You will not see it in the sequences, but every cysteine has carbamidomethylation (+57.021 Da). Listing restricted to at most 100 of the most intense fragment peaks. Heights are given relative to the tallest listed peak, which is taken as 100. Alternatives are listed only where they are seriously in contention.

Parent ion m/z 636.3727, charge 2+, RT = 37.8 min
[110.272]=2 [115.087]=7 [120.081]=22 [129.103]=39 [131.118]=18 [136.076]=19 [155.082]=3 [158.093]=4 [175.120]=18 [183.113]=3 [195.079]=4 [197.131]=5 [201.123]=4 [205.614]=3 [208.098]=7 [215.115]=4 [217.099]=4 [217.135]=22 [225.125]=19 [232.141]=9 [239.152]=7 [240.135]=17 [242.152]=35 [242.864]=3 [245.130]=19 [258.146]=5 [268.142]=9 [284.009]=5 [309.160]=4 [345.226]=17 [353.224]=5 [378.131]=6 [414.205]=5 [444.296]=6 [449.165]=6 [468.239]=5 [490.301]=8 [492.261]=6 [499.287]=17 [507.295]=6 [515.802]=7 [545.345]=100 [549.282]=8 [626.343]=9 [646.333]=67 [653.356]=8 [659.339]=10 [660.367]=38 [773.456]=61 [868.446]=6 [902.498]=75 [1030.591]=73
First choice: IQKELDTVIGR (0.99)
Modified residues: none
Formula: C55H98N16O18
Calculated monoisotopic mass: 1270.7245 Da
Precursor mass error: +5.0 ppm
Bonds covered: 9 of 10
Protein match: Cytochrome P450 1A2 (CYP1A2, P05177)
Position in protein: 343-353
Taxon: Homo sapiens
Residues whose order the peaks leave open: I1-Q2
What each peak is:
ion	m/z
y1	175.120
y2	232.141
y3	345.226
y4	444.296
y5	545.345
y6	660.367
y7	773.456
y8	902.498
y9	1030.591
y9^2	515.802
b2	242.152
b4	499.287
y1-NH3	158.093
y2-NH3	215.115
b2-NH3	225.125
b3-NH3	353.224
int. TV-H2O	183.113
int. TV	201.123
int. KE-H2O	240.135
int. KE	258.146

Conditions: Sample organism: Homo sapiens. Peptides were generated by digestion with trypsin. Ion dissociation was performed by HCD.